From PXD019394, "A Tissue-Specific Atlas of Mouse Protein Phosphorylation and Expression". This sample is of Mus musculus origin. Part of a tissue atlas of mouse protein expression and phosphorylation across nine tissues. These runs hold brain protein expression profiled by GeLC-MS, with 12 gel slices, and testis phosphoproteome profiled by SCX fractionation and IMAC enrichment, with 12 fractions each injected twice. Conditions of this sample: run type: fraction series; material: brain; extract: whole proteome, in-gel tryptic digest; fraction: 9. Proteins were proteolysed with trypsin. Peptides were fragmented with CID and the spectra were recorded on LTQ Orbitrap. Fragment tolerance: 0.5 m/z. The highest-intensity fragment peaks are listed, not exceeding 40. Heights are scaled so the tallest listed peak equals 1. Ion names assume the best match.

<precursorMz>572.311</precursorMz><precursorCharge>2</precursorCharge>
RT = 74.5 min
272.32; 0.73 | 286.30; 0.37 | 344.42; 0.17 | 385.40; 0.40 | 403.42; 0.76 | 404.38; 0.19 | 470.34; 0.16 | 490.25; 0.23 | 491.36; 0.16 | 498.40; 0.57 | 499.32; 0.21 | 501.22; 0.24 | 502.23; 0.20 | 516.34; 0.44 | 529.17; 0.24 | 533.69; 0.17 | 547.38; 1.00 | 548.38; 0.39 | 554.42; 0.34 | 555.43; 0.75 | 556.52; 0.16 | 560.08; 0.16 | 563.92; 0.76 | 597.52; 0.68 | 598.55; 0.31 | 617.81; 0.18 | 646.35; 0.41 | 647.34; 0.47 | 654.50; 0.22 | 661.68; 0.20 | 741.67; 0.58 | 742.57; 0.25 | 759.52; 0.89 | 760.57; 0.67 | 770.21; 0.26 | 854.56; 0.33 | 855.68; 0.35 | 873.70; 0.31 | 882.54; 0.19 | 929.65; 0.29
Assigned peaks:
- y2, 272.32
- b3, 286.30
- b4, 385.40
- y3, 403.42
- y3+i, 404.38
- y4, 490.25
- b5, 498.40
- b5+i, 499.32
- y5, 547.38
- y5+i, 548.38
- b6, 597.52
- b6+i, 598.55
- y6, 646.35
- b7, 654.50
- b8, 741.67
- y7, 759.52
- b9-H2O, 854.56
- y9, 929.65
Putative IDs: {"DVAVLVGSMPR": "very strong, 99%"}
Mods: none; Cleavages seen: 8 of 10; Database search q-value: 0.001; Precursor neutral mass: 1142.607 Da; Order not fixed by the main ion series: D1-V2, P10-R11